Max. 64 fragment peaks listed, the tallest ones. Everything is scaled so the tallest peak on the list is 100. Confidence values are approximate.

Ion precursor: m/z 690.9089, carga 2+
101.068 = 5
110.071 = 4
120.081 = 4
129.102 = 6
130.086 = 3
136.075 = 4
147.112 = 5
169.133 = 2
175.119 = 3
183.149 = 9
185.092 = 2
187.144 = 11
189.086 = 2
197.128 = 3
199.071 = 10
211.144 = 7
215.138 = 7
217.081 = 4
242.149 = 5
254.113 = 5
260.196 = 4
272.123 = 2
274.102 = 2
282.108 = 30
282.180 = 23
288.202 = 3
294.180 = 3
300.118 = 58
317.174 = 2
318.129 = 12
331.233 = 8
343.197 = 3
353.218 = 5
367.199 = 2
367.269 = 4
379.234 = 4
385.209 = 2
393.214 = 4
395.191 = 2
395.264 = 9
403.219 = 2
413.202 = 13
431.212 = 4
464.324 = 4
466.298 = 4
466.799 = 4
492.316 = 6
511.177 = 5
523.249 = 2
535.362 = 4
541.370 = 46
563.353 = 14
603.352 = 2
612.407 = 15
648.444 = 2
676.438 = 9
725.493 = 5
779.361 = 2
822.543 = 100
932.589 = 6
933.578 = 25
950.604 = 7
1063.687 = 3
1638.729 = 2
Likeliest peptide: DTTLQPLAPIALK
Confidence: 99%
PTMs: none
Precursor mass error: +0.6 ppm
Matched intensity: 77%
From protein: Nascent polypeptide-associated complex subunit alpha, muscle-specific form (Naca, P70670)
Organism: Mus musculus
Observed mass: 1379.803 Da
Interpreted peaks: 147.112 is y1, 260.196 is y2, 331.233 is y3, 541.370 is y5, 612.407 is y6, 725.493 is y7, 822.543 is y8, 950.604 is y9, 1063.687 is y10, 217.081 is b2, 318.129 is b3, 431.212 is b4, 129.102 is y1-18, 130.086 is y1-17, 933.578 is y9-17, 199.071 is b2-18, 300.118 is b3-18, 413.202 is b4-18, 189.086 is a2, 403.219 is a4, 183.149 is int(PL-28), 187.144 is int(TL-28), 197.128 is int(TL-18), 211.144 is int(PL), 215.138 is int(TL), 242.149 is int(LQ), 282.180 is int(PLA), 343.197 is int(TLQ), 353.218 is int(APIA), 379.234 is int(PLAP), 395.264 is int(LAPI), 492.316 is int(PLAPI), 563.353 is int(PLAPIA)

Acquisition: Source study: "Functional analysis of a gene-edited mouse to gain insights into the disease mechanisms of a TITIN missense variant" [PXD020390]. Species: Mus musculus. Conditions of this sample: material: heart. The digesting enzyme was trypsin. Measured on Q Exactive.